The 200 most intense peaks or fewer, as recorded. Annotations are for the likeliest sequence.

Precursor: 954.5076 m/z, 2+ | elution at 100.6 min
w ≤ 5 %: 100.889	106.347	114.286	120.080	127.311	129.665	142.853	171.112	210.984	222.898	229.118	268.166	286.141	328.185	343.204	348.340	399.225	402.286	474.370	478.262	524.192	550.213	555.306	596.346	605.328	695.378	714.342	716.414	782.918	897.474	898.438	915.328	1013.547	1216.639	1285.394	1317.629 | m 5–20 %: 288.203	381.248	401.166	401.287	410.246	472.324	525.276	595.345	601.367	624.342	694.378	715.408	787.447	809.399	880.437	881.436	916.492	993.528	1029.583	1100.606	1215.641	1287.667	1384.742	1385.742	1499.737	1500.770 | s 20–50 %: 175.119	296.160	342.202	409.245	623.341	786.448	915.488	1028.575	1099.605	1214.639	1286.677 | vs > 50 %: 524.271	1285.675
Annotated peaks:
175.119 → y1
288.203 → y2
401.287 → y3
472.324 → y4
601.367 → y5
715.408 → y6
786.448 → y7
915.488 → y8
1028.575 → y9
1099.605 → y10
1214.639 → y11
1285.675 → y12
1384.742 → y13
296.160 → b3
409.245 → b4
524.271 → b5
623.341 → b6
694.378 → b7
809.399 → b8
880.437 → b9
993.528 → b10
897.474 → y8-H2O
605.328 → b6-H2O
268.166 → a3
381.248 → a4
595.345 → a6
171.112 → int VA
229.118 → int LD
286.141 → int DVA
328.185 → int LDV
342.202 → int LLD
399.225 → int LDVA
401.166 → int DVAD
343.204 → int LLD iso1
410.246 → b4 iso1
525.276 → b5 iso1
596.346 → a6 iso1
624.342 → b6 iso1
695.378 → b7 iso1
716.414 → y6 iso1
787.447 → y7 iso1
881.436 → b9 iso1
916.492 → y8 iso1
1029.583 → y9 iso1
1100.606 → y10 iso1
1215.641 → y11 iso1
1216.639 → y11 iso2
1286.677 → y12 iso1
1385.742 → y13 iso1
Candidate peptides:
* [Gln->pyro-Glu]-QALLDVADALEANEALIR: high, 99%
PTMs: cyclisation to pyroglutamate on the N-terminus
Calculated mass: 1907.0000 Da
Explained intensity: 91%
Measured neutral mass: 1907.001 Da
Order not fixed by the main ion series: Q1-L3

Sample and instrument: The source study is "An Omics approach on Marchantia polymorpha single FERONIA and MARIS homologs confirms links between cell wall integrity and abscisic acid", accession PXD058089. The specimen is from Marchantia polymorpha. Conditions of this sample: run type: fraction series; material: thallus with rhizoids; pooled conditions: Tak-1, Tak-2, Mpfer-1, Mpmri-1; extract: strong cation exchange fractionation; fraction: SCX fraction 5. Digested with trypsin. Fragmentation: HCD; instrument: Q Exactive Plus.